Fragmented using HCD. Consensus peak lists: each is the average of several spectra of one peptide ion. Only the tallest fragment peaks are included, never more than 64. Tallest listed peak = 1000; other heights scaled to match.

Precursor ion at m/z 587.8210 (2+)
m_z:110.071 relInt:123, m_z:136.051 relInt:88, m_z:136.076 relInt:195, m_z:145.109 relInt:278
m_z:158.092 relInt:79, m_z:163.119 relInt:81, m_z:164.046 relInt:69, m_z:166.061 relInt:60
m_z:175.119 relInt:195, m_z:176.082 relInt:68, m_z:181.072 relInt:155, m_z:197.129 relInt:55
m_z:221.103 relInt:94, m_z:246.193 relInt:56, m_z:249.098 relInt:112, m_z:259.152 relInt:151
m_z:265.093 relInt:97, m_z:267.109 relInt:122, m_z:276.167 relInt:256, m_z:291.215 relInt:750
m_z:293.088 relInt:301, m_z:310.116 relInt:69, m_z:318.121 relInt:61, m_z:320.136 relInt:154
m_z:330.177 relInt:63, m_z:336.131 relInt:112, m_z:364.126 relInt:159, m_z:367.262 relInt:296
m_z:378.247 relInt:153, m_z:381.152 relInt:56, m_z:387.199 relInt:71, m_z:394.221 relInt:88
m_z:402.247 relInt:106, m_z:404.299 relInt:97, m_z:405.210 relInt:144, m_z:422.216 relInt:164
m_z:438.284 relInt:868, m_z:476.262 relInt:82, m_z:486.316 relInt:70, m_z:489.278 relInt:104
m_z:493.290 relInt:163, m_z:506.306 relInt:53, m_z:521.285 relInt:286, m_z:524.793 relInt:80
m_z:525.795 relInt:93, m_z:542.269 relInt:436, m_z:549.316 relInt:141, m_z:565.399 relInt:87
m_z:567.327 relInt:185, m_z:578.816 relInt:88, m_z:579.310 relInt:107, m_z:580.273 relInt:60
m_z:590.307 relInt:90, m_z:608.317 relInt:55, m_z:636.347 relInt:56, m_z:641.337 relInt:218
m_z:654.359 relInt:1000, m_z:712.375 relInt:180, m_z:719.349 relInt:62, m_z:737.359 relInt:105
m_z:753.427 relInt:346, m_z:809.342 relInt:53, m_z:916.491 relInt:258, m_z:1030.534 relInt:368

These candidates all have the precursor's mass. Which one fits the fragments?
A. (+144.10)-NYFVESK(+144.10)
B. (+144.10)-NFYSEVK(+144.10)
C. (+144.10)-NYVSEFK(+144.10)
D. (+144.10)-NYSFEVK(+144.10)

Chosen: C ((+144.10)-NYVSEFK(+144.10)). How many b and y ions match? 6 for A, 3 for B, 11 for C and 5 for D.

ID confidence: 99%
What each peak is:
mz,ion
654.359,y4
438.284,y2
291.215,y1
753.427,y5
521.285,b3
145.109,cleaved tag
916.491,y6
136.076,imm(Y)
567.327,y3
422.216,b2
493.290,a3
259.152,b1
549.316,y3-H2O
579.310,p-NH3++
737.359,b5
590.307,b4-H2O
394.221,a2
578.816,p-H2O++
719.349,b5-H2O
636.347,y4-H2O
608.317,b4